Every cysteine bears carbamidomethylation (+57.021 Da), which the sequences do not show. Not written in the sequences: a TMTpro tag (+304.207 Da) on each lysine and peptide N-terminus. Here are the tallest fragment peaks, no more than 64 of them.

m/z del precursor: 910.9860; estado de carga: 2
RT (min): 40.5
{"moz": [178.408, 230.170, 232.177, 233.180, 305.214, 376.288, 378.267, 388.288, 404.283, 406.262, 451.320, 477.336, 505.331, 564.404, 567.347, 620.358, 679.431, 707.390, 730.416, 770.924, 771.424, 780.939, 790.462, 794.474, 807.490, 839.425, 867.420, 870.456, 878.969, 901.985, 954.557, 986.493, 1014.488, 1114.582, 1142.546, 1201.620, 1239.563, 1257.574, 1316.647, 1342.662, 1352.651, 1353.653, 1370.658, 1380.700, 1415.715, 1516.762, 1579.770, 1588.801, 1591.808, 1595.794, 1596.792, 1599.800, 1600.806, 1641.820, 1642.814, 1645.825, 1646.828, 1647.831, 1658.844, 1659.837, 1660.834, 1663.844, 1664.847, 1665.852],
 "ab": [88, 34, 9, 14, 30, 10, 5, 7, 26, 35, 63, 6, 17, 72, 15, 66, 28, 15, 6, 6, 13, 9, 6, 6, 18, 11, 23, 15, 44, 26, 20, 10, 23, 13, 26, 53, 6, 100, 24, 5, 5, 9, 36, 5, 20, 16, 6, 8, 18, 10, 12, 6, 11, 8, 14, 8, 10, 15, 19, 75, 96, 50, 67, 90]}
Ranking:
1. TVDSCFQDLK (high, 99%)
Modifications: only the fixed ones
Elemental formula: C67[13C]14H131N15[15N]4O25S
Calculated mass: 1819.9635 Da
Backbone bonds with an ion: 9 of 9
Protein match: Leucine zipper transcription factor-like protein 1 (LZTFL1, Q9NQ48)
Location: 31-40
Species: Homo sapiens
Precursor neutral mass: 1819.957 Da
Order not shown by the fragments: none
Annotation: 305.214: cleaved tag; 378.267: a1; 406.262: b1; 451.320: y1; 477.336: a2; 505.331: b2; 564.404: y2; 620.358: b3; 679.431: y3; 707.390: b4; 790.462: y4-17; 807.490: y4; 839.425: a5; 867.420: b5; 901.985: p-18^2+; 954.557: y5; 986.493: a6; 1014.488: b6; 1114.582: y6; 1142.546: b7; 1201.620: y7; 1239.563: b8-18; 1257.574: b8; 1316.647: y8; 1342.662: a9; 1352.651: b9-18; 1370.658: b9; 1415.715: y9

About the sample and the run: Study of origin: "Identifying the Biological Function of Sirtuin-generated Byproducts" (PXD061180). Sample species: Homo sapiens. Sample details: strain: HCT116; material: cell lysate; extract: soluble fraction after 48-58 °C heat gradient; multiplexed treatments: water control, O-acetyl-ADP-ribose, ADP-ribose, nicotinamide, NAD, AMP (1 mM each). The digestion used trypsin. Tandem mass spectra were obtained on Orbitrap Fusion Lumos by means of HCD fragmentation.